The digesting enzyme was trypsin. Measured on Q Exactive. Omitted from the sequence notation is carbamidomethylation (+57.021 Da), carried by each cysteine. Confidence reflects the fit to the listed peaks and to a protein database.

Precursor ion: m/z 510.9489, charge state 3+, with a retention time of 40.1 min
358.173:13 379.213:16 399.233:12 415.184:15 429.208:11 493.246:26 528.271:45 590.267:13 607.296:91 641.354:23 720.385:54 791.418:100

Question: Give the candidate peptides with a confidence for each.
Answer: IEDAVLVALNNGFR, 99%

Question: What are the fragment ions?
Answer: 379.213 y(3); 415.184 internal EDAV; 429.208 b(4); 493.246 y(4); 528.271 b(5); 590.267 y(5)-17; 607.296 y(5); 641.354 b(6); 720.385 y(6); 791.418 y(7)

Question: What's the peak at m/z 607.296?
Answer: m/z 607.296, ion y(5), the last 5 residues (NNGFR), charge 1+.

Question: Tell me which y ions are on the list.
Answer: y3, y4, y5, y6 and y7.

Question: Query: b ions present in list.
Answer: b4, b5 and b6.

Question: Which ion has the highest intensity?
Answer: The peak at m/z 791.418 is the ion y(7), which here means the last 7 residues (ALNNGFR), charge 1+.